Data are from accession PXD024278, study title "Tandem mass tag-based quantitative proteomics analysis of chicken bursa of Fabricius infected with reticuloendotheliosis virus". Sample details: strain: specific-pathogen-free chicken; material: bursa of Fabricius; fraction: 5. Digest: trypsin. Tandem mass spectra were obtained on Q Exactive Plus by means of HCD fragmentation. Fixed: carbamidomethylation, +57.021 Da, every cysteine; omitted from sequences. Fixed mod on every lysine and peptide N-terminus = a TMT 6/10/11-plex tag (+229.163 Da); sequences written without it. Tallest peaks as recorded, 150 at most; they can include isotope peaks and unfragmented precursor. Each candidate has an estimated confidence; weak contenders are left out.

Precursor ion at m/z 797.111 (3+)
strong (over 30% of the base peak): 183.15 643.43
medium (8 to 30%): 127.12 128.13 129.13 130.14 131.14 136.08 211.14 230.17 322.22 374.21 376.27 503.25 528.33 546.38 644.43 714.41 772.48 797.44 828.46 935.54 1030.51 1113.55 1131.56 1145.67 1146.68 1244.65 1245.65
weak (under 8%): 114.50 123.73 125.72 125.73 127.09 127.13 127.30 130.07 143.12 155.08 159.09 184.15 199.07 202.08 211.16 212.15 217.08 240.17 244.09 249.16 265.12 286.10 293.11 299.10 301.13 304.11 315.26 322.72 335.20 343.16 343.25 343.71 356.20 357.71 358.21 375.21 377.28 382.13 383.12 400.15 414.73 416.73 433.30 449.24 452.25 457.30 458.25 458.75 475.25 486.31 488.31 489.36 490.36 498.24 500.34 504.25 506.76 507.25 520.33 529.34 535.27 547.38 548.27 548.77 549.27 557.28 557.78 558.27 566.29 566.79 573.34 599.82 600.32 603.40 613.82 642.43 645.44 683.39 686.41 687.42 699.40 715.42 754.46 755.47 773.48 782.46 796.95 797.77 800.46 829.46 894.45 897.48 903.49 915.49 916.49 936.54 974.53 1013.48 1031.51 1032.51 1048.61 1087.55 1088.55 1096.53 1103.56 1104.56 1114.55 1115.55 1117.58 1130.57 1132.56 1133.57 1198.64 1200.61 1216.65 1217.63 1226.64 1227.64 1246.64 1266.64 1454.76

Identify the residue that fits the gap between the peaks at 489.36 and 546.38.
The spacing comes out at 57.02. That corresponds to glycine (G), residue mass 57.02.

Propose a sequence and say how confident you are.
INAWNSDTLPIYEPGLK (99%)

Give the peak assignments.
376.27 is y1 +K, 489.36 is y2 +L, 546.38 is y3 +G, 643.43 is y4 +P, 322.22 is y4^2+, 772.48 is y5 +E, 935.54 is y6 +Y, 1145.67 is y8 +PI, 573.34 is y8^2+, 343.25 is b1 +I, 457.30 is b2 +N, 528.33 is b3 +A, 714.41 is b4 +W, 828.46 is b5 +N, 915.49 is b6 +S, 1030.51 is b7 +D, 1131.56 is b8 +T, 1244.65 is b9 +L, 754.46 is y5-H2O, 1013.48 is b7-NH3, 1113.55 is b8-H2O, 1226.64 is b9-H2O, 315.26 is a1, 500.34 is a3, 800.46 is a5, 1103.56 is a8, 1216.65 is a9, 127.09 is int PG-CO, 155.08 is int PG, 183.15 is int LP-CO, 199.07 is int DT-H2O, 202.08 is int NS, 211.14 is int LP, 217.08 is int DT, 265.12 is int YE-CO, 286.10 is int SDT-H2O, 293.11 is int YE, 301.13 is int WN, 304.11 is int SDT, 374.21 is int PIY, 503.25 is int PIYE, 136.08 is immonium Y, 159.09 is immonium W, 230.17 is whole tag, 127.12 is tag reporter, 127.13 is tag reporter, 128.13 is tag reporter, 129.13 is tag reporter, 130.14 is tag reporter, 131.14 is tag reporter, 184.15 is int LP-CO isotope, 212.15 is int LP isotope, 322.72 is y4^2+ isotope, 375.21 is int PIY isotope, 377.28 is y1 isotope, 490.36 is y2 isotope, 504.25 is int PIYE isotope, 529.34 is b3 isotope, 547.38 is y3 isotope, 644.43 is y4 isotope, 645.44 is y4 2nd isotope, 715.42 is b4 isotope, 755.47 is y5-H2O isotope, 773.48 is y5 isotope, 829.46 is b5 isotope, 916.49 is b6 isotope, 936.54 is y6 isotope, 1031.51 is b7 isotope, 1032.51 is b7 2nd isotope, 1114.55 is b8-H2O isotope, 1115.55 is b8-H2O 2nd isotope, 1132.56 is b8 isotope, 1133.57 is b8 2nd isotope, 1146.68 is y8 isotope, 1227.64 is b9-H2O isotope, 1245.65 is b9 isotope, 1246.64 is b9 2nd isotope

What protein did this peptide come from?
UDP-glucose 6-dehydrogenase (UGDH, Q5F3T9), residues 42 to 58.

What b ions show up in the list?
b1, b2, b3, b4, b5, b6, b7, b8 and b9.

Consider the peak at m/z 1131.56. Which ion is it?
Peak at m/z 1131.56, assigned b8: the first 8 residues (INAWNSDT), charge 1+.

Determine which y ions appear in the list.
y1, y2, y3, y4, y5, y6 and y8.